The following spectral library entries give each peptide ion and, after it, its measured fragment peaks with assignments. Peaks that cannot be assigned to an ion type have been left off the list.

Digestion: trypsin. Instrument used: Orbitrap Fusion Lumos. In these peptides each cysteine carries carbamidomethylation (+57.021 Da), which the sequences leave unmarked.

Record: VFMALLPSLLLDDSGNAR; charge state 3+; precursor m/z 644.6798
picco 175.120 int. 15 <y1> / picco 185.093 int. 6 <PS internal> / picco 185.129 int. 6 <AL internal> / picco 199.182 int. 14 <LL-CO internal> / picco 201.125 int. 10 <SL internal> / picco 219.151 int. 22 <a2>
picco 227.177 int. 9 <LL internal> / picco 229.120 int. 8 <LD internal> / picco 247.146 int. 18 <b2> / picco 280.168 int. 7 <LPS-H2O internal> / picco 298.178 int. 10 <LPS internal> / picco 316.171 int. 11 <MAL internal>
picco 350.155 int. 7 <FMA internal> / picco 411.262 int. 10 <LLPS internal> / picco 417.221 int. 12 <y4> / picco 449.225 int. 11 <b4> / picco 463.240 int. 9 <FMAL internal> / picco 504.256 int. 49 <y5>
picco 562.308 int. 20 <b5> / picco 619.283 int. 49 <y6> / picco 675.392 int. 22 <b6> / picco 734.308 int. 100 <y7> / picco 841.473 int. 9 <b8-H2O> / picco 847.394 int. 85 <y8>
picco 960.479 int. 40 <y9> / picco 1073.563 int. 9 <y10> / picco 1160.594 int. 7 <y11> / picco 1257.648 int. 32 <y12>
Assignment confidence: 99%

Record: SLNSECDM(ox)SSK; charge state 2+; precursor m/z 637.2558
picco 129.102 int. 9 <y1-H2O> / picco 130.086 int. 3 <y1-NH3> / picco 147.113 int. 6 <y1> / picco 173.129 int. 100 <a2> / picco 201.124 int. 20 <b2> / picco 202.082 int. 5 <NS internal>
picco 234.146 int. 4 <y2> / picco 276.067 int. 3 <CD internal> / picco 315.167 int. 5 <b3> / picco 321.177 int. 7 <y3> / picco 331.125 int. 4 <NSE internal> / picco 404.215 int. 8 <y4-CH4SO>
picco 468.216 int. 9 <y4> / picco 519.242 int. 5 <y5-CH4SO> / picco 583.242 int. 8 <y5> / picco 679.277 int. 21 <y6-CH4SO> / picco 743.276 int. 31 <y6> / picco 854.298 int. 6 <y7-H2O>
picco 872.319 int. 16 <y7> / picco 895.354 int. 27 <y8-CH4SO> / picco 941.335 int. 5 <y8-H2O> / picco 959.349 int. 24 <y8> / picco 1009.396 int. 33 <y9-CH4SO> / picco 1056.369 int. 16 <y9-NH3>
picco 1073.395 int. 34 <y9>
Assignment confidence: 99%

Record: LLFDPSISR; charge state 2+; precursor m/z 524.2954
picco 120.081 int. 5 <imm(F)> / picco 173.129 int. 4 <SI-CO internal> / picco 175.119 int. 2 <y1> / picco 185.092 int. 1 <PS internal> / picco 199.181 int. 27 <a2> / picco 201.124 int. 1 <SI internal>
picco 227.176 int. 11 <b2> / picco 235.109 int. 1 <FD-CO internal> / picco 262.152 int. 1 <y2> / picco 263.103 int. 2 <FD internal> / picco 376.188 int. 2 <LFD internal> / picco 462.268 int. 3 <y4>
picco 541.311 int. 3 <y5-H2O> / picco 542.296 int. 3 <y5-NH3> / picco 559.321 int. 100 <y5> / picco 674.348 int. 11 <y6> / picco 821.417 int. 34 <y7> / picco 934.500 int. 8 <y8>
Assignment confidence: 99%